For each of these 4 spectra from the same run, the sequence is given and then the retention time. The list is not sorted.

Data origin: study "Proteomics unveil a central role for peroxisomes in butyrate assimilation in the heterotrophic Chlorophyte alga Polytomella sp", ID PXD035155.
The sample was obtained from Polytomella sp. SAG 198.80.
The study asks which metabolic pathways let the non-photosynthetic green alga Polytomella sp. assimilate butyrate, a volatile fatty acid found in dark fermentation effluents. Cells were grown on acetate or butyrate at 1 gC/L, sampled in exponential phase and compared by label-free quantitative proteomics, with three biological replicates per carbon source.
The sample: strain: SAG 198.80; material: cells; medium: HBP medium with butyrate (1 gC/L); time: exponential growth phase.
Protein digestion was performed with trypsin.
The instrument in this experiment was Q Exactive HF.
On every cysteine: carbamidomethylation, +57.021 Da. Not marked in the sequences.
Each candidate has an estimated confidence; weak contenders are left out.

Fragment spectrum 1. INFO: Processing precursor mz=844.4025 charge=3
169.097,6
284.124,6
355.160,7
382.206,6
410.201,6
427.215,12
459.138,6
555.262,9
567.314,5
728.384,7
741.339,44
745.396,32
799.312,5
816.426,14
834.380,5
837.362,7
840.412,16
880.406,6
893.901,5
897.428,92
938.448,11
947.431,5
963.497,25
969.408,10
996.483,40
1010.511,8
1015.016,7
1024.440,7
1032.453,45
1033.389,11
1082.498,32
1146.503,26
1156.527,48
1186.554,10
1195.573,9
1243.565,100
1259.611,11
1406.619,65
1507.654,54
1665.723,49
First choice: DAPAIGIDLGTTYSCVGVWQHDR (prob. 99%)
Matched peaks: 169.097 -> internal-AP; 284.124 -> b3; 355.160 -> b4; 555.262 -> y4; 567.314 -> internal-PAIGID; 741.339 -> y5; 840.412 -> y6; 880.406 -> y7-NH3; 897.428 -> y7; 947.431 -> y16^2; 996.483 -> y8; 1156.527 -> y9; 1243.565 -> y10; 1406.619 -> y11; 1507.654 -> y12; 1665.723 -> y14
RT: 44.7 min

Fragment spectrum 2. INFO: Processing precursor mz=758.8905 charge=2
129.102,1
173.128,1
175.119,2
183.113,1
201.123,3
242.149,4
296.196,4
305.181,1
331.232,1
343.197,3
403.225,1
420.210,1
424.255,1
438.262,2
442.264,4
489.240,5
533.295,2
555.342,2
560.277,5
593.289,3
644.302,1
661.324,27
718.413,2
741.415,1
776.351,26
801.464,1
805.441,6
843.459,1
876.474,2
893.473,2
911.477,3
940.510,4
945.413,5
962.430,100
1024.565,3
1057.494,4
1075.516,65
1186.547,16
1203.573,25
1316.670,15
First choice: VTLQIWDTAGQER (prob. 99%)
Matched peaks: 173.128 -> a2; 175.119 -> y1; 183.113 -> b2-H2O; 201.123 -> b2; 242.149 -> internal-LQ; 296.196 -> b3-H2O; 343.197 -> internal-TLQ; 424.255 -> b4-H2O; 442.264 -> b4; 489.240 -> y4; 560.277 -> y5; 593.289 -> y10-H2O^2; 644.302 -> y6-NH3; 661.324 -> y6; 776.351 -> y7; 962.430 -> y8; 1057.494 -> y9-H2O; 1075.516 -> y9; 1186.547 -> y10-NH3; 1203.573 -> y10
RT: 34.4 min

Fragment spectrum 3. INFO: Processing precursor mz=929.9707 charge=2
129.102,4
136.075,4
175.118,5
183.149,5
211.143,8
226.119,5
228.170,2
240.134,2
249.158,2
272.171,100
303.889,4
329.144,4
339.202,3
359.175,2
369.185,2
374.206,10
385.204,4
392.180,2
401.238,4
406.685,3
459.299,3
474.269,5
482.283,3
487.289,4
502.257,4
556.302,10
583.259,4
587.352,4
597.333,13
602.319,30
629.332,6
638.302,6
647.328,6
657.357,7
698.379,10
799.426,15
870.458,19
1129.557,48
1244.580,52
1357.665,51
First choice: GAPLYLDMQATTPLDPR (prob. 99%)
Matched peaks: 136.075 -> Y immonium; 175.118 -> y1; 183.149 -> internal-PL-CO; 211.143 -> internal-PL; 226.119 -> b3; 272.171 -> y2; 339.202 -> b4; 369.185 -> y3-H2O; 374.206 -> internal-PLY; 392.180 -> internal-YLD; 474.269 -> a5; 487.289 -> internal-PLYL; 502.257 -> b5; 597.333 -> y5; 698.379 -> y6; 799.426 -> y7; 870.458 -> y8; 1129.557 -> y10; 1244.580 -> y11; 1357.665 -> y12
RT: 42.3 min

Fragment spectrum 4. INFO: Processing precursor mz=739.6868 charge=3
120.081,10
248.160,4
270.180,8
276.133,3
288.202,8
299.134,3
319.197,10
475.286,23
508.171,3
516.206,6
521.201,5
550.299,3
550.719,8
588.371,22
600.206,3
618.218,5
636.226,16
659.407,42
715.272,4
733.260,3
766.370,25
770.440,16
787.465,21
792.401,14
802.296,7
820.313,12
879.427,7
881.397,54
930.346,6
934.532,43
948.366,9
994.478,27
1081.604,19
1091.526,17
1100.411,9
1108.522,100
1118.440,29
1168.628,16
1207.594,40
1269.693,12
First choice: AGSTGM(ox)DPSQTSFFQALGVATK (prob. 99%)
Matched peaks: 120.081 -> F immonium; 248.160 -> y2; 270.180 -> internal-LGV; 276.133 -> internal-FQ; 299.134 -> b4-H2O; 319.197 -> y3; 475.286 -> y5; 521.201 -> b6; 588.371 -> y6; 618.218 -> b7-H2O; 636.226 -> b7; 659.407 -> y7; 715.272 -> b8-H2O; 770.440 -> y8-NH3; 787.465 -> y8; 802.296 -> b9-H2O; 820.313 -> b9; 934.532 -> y9; 948.366 -> b10; 1081.604 -> y10; 1118.440 -> b12-H2O; 1168.628 -> y11
RT: 45.3 min